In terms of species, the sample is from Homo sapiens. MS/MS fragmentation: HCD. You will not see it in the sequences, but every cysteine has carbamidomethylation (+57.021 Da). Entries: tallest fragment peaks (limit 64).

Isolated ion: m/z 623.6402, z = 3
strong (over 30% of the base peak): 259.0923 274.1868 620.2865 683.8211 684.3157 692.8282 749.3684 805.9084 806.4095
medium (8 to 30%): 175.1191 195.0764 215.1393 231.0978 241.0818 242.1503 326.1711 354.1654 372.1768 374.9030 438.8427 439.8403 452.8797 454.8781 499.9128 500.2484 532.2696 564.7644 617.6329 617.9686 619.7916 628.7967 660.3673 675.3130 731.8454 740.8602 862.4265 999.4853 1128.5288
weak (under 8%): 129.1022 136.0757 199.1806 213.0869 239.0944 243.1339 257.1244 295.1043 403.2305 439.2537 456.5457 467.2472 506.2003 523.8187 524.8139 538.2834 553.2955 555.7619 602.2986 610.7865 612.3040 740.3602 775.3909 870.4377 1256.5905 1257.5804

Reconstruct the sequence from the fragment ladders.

The neutral mass calculated from the precursor m/z 623.6402 and charge 3+ is 1867.899 Da.

From a start of water plus a proton (19.018), the y ions read from the C-terminal end:
y1 175.1191: +156.1013 = R
y2 274.1868: +99.0677 = V
y3 403.2305: +129.0437 = E
y4 532.2696: +129.0391 = E
y5 660.3673: +128.0977 = K
y6 775.3909: +115.0236 = D
y7 862.4265: +87.0356 = S
y8 999.4853: +137.0588 = H
y9 1128.5288: +129.0435 = E
y10 1256.5905: +128.0617 = Q
Subtract the last y ion from the whole peptide (MH+): 612.32 = a stretch that the mass alone does not identify

Start at 1.007 (a proton) and follow the b series from the N-terminus:
b2 259.0923: +258.0850 = perhaps E + E
b3 372.1768: +113.0845 = L/I

Across the two ladders, b 372.1768 to the complement of y 1256.5905: 241.15 = a gap that could be L/I + Q

Together the steps give [gap 258.0850]L[gap 241.15]QEHSDKEEVR, with each open stretch written as its mass. Read L as L or I.

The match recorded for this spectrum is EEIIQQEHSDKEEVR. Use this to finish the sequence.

258.0850: EE, 258.085 by calculation
241.15: IQ, 241.143 by calculation
Whole peptide: calculated 1867.891 Da, measured 1867.899.

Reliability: confident, 99%
Marked peaks: 175.1191 [y1]; 215.1393 [internal EI-28]; 231.0978 [a2]; 241.0818 [b2-18]; 242.1503 [internal IQ]; 243.1339 [internal EI]; 257.1244 [internal QQ]; 259.0923 [b2]; 274.1868 [y2]; 354.1654 [b3-18]; 372.1768 [b3]; 403.2305 [y3]; 467.2472 [b4-18]; 499.9128 [y12(3+)]; 500.2484 [y8(2+)]; 532.2696 [y4]; 555.7619 [y9-18(2+)]; 564.7644 [y9(2+)]; 617.6329 [precursor-18(3+)]; 617.9686 [precursor-18(3+) 13C]; 619.7916 [y10-18(2+)]; 620.2865 [y10-17(2+)]; 628.7967 [y10(2+)]; 660.3673 [y5]; 683.8211 [y11-18(2+)]; 684.3157 [y11-17(2+)]; 692.8282 [y11(2+)]; 740.3602 [y12-18(2+)]; 740.8602 [y12-17(2+)]; 749.3684 [y12(2+)]; 775.3909 [y6]; 805.9084 [y13(2+)]; 806.4095 [y13(2+) 13C]; 862.4265 [y7]; 999.4853 [y8]; 1128.5288 [y9]; 1256.5905 [y10]